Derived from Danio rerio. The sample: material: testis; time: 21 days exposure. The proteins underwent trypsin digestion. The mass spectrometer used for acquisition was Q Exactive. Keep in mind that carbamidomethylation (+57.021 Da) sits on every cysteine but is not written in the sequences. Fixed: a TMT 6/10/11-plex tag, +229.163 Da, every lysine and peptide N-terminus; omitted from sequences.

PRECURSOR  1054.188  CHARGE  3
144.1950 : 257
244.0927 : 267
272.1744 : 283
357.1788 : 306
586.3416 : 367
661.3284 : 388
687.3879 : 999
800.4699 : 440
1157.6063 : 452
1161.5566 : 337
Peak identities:
ion	m/z
y5	661.3284
y9	1161.5566
b3 +NIE	586.3416
b4 +T	687.3879
b5 +I	800.4699
b8 +NNE	1157.6063
NE internal	244.0927
NEI internal	357.1788
Call: NIETINNEIDQLMNQMQQIETQQR
How sure: 0.90
Calculated mass: 3159.5492 Da
Cleavages seen: 6 of 23
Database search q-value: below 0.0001
From protein: Structural maintenance of chromosomes protein (smc3, Q803N2)
Location: 703-726
Observed mass: 3159.542 Da
Order not fixed by the main ion series: N1-E3, N6-E8, I9-Q15, M16-I19, E20-R24